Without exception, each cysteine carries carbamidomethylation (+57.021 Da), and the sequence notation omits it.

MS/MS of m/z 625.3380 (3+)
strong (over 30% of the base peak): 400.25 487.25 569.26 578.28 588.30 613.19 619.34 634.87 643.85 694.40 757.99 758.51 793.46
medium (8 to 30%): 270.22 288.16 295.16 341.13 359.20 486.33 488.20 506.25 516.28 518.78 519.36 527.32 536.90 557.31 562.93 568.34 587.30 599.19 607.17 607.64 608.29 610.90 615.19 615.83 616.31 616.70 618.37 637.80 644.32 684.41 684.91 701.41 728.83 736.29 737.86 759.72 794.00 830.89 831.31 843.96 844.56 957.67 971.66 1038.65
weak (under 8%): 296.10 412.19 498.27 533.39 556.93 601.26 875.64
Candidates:
1) SRLELPGFATTLTSPAGR (0.99)
Chemical formula: C82H136N24O26 | Calculated monoisotopic mass: 1873.0058 Da | Error: -7.2 ppm | Explained intensity: 40% | Taxon: Prymnesium parvum | Observed mass: 1872.992 Da | Residues the ladder does not order: S1-L5, P6-A9, P15-R18
Ion assignments:
ion	m/z
y6	588.30
y5	487.25
y4	400.25
b11-18(2+)	578.28
b12-18(2+)	634.87
b13(2+)	694.40
b12(2+)	643.85
precursor-18(3+)	619.34
b14(2+)	737.86
y7	701.41
b11(2+)	587.30
b4 or b9(2+)	486.33
y5 iso1	488.20
y7-17	684.41
b10(2+)	536.90
b5	599.19
b9	971.66

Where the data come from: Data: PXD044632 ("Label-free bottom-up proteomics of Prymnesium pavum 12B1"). Species sampled: Prymnesium parvum. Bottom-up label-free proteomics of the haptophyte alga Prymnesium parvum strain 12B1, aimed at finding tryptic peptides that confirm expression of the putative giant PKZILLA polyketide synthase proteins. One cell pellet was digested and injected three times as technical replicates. The sample: strain: 12B1; material: lyophilized cell pellet; extract: tryptic peptides (urea/SDS lysate). Proteins were subjected to digestion with trypsin. Precursors were fragmented using CID; instrument: Orbitrap Fusion. Low-resolution MS/MS; allow 0.5 m/z on fragment masses.